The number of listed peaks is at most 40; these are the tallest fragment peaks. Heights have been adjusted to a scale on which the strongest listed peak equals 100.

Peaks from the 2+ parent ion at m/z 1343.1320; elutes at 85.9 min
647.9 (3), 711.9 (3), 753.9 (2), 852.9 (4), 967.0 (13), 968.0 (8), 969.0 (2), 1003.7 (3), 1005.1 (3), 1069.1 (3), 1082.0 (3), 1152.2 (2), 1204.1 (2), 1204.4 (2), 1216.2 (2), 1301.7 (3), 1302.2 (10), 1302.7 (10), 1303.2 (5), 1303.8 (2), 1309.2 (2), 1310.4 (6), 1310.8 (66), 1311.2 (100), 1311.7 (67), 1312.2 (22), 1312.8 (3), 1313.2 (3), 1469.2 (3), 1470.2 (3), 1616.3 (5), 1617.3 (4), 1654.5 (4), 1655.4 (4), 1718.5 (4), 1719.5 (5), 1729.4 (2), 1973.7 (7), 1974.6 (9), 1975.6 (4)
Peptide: [+229.1629]-FSTM[+15.9949]PFLFC[+57.0215]NIN[+0.9840]NVC[+57.0215]NFASR
Reliability: more likely than not
Observed mass: 2684.249 Da
Marked peaks: b4 711.9, y6 753.9, y7 852.9, y8 967.0, y8+i 968.0, b7 1069.1, y9 1082.0, b8 1216.2, y11 1309.2, y12 1469.2, y12+i 1470.2, y13 1616.3, y13+i 1617.3, b12 1718.5, b12+i 1719.5, y14 1729.4, y16 1973.7, y16+i 1974.6

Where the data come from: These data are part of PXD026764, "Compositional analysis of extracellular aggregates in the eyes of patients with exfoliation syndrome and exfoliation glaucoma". Taxonomy: Homo sapiens. The sample: material: lens capsule; fraction: 35% acetonitrile elution step. Cleaved with trypsin. Fragment spectra were generated by CID and measured on Orbitrap Fusion. The fragment scans are low resolution (about ±0.5 m/z).